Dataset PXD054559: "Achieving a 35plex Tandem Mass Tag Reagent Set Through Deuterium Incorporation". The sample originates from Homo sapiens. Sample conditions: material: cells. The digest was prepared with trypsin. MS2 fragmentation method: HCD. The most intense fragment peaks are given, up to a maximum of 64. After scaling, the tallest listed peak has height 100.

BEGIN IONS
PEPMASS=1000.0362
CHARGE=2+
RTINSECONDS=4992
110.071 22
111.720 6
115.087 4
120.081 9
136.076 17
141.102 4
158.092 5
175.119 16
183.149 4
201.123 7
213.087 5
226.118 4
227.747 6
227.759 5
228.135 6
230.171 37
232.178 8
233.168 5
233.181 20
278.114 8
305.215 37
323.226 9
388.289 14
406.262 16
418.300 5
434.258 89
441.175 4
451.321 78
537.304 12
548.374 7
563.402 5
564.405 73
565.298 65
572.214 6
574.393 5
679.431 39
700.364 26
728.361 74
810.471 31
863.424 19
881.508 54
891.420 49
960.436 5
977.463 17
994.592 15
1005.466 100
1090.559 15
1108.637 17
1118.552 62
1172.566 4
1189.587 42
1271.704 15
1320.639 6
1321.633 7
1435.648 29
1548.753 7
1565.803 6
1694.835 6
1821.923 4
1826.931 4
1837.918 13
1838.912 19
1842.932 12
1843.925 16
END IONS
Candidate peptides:
1. [+304.2071]-EMYYNIAMDLK[+304.2071] | 0.90
Mods: a TMTpro tag on the N-terminus and a TMTpro tag on K11; Theoretical neutral mass: 1998.0452 Da; Mass error: +6.3 ppm; Matched intensity: 77%; Source protein: Nucleolar protein 8 (NOL8, Q76FK4); Neutral mass: 1998.058 Da; Order not fixed by the main ion series: none
Peak identities: y(1) (451.321); y(2) (564.405); y(3) (679.431); y(4) (810.471); y(5) (881.508); y(6) (994.592); y(7) (1108.637); y(8) (1271.704); y(10) (1565.803); b(1) (434.258); b(2) (565.298); b(3) (728.361); b(4) (891.420); b(5) (1005.466); b(6) (1118.552); b(7) (1189.587); b(8) (1320.639); b(9) (1435.648); b(10) (1548.753); b(7)-NH3 (1172.566); a(1) (406.262); a(2) (537.304); a(3) (700.364); a(4) (863.424); a(6) (1090.559); NI internal (228.135); YN internal (278.114); YYN internal (441.175); MYYN internal (572.214); immonium Y (136.076); intact tag (305.215); b(8) iso1 (1321.633)